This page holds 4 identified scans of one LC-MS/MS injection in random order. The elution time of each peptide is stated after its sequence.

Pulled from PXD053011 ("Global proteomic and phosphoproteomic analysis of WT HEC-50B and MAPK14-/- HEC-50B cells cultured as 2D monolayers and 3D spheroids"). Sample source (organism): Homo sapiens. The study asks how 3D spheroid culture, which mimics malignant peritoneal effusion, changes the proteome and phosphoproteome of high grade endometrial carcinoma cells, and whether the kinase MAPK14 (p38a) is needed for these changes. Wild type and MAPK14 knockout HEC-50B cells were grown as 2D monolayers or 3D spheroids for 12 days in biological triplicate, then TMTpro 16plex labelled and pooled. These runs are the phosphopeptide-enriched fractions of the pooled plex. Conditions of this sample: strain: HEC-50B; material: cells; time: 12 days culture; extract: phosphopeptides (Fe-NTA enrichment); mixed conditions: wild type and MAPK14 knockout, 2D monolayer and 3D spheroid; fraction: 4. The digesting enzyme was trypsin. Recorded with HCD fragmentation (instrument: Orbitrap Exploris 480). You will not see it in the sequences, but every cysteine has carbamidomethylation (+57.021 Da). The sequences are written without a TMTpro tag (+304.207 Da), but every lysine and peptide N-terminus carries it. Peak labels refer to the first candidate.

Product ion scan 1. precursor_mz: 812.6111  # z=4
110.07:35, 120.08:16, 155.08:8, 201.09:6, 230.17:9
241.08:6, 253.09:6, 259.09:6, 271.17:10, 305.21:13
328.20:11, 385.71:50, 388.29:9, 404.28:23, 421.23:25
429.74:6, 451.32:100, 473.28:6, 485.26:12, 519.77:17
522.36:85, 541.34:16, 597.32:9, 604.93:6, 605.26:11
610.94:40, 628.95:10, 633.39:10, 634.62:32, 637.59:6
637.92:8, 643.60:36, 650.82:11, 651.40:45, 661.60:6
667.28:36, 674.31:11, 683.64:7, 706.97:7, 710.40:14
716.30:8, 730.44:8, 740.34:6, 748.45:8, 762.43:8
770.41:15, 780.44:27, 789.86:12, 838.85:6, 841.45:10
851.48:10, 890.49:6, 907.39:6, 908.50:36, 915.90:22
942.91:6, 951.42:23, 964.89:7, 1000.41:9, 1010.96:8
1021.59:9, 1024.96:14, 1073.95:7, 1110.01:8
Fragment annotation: y1 = 451.32; y2 = 522.36; y3 = 651.40; y4 = 780.44; y5 = 851.48; y6 = 908.50; y7 = 1021.59; b1 = 404.28; b2 = 541.34; b2^2 = 271.17; b3^2 = 328.20; b4 = 770.41; b4^2 = 385.71; b5 = 841.45; b5^2 = 421.23; b6^2 = 485.26; y3-18 = 633.39; y4-18 = 762.43; y6-18 = 890.49; b7-98^2 = 519.77; b9-98^2 = 650.82; int(AE) = 201.09; int(EE-18) = 241.08; int(DH) = 253.09; int(EE) = 259.09; imm(H) = 110.07; imm(F) = 120.08; cleaved tag = 305.21
Ranked matches:
  VHNDAQS[Phospho]FDY[Phospho]DHDAFLGAEEAK | 99%
Retention time: 59.1 min

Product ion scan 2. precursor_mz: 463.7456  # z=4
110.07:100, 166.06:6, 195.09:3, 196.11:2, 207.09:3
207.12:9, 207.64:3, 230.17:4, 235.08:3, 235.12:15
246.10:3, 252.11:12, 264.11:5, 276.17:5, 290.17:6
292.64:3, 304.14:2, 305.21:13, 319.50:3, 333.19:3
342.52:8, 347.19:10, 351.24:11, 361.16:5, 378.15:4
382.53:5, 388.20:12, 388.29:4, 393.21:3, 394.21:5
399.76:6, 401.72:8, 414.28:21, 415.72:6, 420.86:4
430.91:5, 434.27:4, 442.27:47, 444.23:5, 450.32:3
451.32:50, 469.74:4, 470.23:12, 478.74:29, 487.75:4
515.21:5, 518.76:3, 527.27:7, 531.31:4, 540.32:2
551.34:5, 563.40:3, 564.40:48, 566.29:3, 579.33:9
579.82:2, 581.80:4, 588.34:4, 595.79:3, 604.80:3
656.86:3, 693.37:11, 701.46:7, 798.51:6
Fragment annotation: y1 = 451.32; y2 = 564.40; y3 = 701.46; y3^2 = 351.24; y4 = 798.51; y4^2 = 399.76; b1 = 442.27; b2 = 579.33; b2^2 = 290.17; b3 = 693.37; b3^2 = 347.19; b4^2 = 415.72; b5^2 = 444.23; y5-98^2 = 434.27; y7-98^2 = 531.31; y8-98^2 = 588.34; y9-98^2 = 656.86; b6-98^2 = 478.74; b7-98^2 = 527.27; b8-98^2 = 595.79; a1 = 414.28; a2 = 551.34; int(HG) = 195.09; int(PH-28) = 207.12; int(PH) = 235.12; int(HN) = 252.11; imm(H) = 110.07; cleaved tag = 305.21
Ranked matches:
  HHNHGS[Phospho]PHLK | 99%
Retention time: 24.5 min

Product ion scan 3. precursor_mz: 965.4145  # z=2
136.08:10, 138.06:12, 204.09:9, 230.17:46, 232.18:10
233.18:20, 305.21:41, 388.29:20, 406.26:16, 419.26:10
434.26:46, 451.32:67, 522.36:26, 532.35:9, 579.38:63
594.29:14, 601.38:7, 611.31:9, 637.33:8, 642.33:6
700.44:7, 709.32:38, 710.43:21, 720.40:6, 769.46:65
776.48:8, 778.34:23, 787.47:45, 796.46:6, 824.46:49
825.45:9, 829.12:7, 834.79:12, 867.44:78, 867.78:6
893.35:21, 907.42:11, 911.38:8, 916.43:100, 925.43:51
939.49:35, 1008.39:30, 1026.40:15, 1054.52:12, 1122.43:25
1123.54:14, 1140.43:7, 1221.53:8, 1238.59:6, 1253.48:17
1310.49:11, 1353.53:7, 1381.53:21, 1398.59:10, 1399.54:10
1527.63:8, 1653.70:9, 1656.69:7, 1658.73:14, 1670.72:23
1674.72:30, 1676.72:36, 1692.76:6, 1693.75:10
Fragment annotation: y1 = 451.32; y2 = 522.36; y3 = 579.38; y5 = 824.46; y6 = 939.49; y7 = 1054.52; b1 = 434.26; b2 = 594.29; b3 = 709.32; y8-98 = 1123.54; y10-98 = 1398.59; b4-98 = 778.34; b6-98 = 1008.39; b7-98 = 1122.43; b8-98 = 1253.48; b9-98 = 1310.49; b10-98 = 1381.53; a1 = 406.26; p-98^2 = 916.43; cleaved tag = 305.21
Ranked matches:
  ECDS[Phospho]DDNMGAK | 99%
Retention time: 34.8 min

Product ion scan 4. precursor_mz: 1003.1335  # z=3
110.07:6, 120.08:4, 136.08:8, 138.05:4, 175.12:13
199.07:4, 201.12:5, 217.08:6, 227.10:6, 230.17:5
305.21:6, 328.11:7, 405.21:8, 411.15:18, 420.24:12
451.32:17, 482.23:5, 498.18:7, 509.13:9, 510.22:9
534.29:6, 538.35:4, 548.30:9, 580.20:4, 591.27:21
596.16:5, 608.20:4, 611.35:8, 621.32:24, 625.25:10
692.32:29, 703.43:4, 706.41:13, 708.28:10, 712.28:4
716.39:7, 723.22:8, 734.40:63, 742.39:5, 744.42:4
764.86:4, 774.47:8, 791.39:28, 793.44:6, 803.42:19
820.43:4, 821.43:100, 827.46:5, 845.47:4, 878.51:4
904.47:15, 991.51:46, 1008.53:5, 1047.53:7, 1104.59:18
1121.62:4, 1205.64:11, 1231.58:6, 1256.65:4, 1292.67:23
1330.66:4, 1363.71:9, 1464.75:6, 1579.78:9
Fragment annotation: y1 = 175.12; y3 = 405.21; y5 = 591.27; y6 = 692.32; y7 = 791.39; y8 = 904.47; y9 = 991.51; y10 = 1104.59; y11 = 1205.64; y12 = 1292.67; y13 = 1363.71; y14 = 1464.75; y15 = 1579.78; b1 = 420.24; b3 = 621.32; b4 = 734.40; b5 = 821.43; b7 = 1047.53; b4-18 = 716.39; b5-18 = 803.42; b9-98 = 1231.58; a4 = 706.41; a5 = 793.44; int(DT-18) = 199.07; int(SI) = 201.12; int(DT) = 217.08; int(PE) = 227.10; int(PES[Phospho]D) = 509.13; int(PES[Phospho]DV) = 608.20; int(PES[Phospho]DVD) = 723.22; cleaved tag = 305.21
Ranked matches:
  DNSISPES[Phospho]DVDTASTISLVTGETER | 99%
Retention time: 67.2 min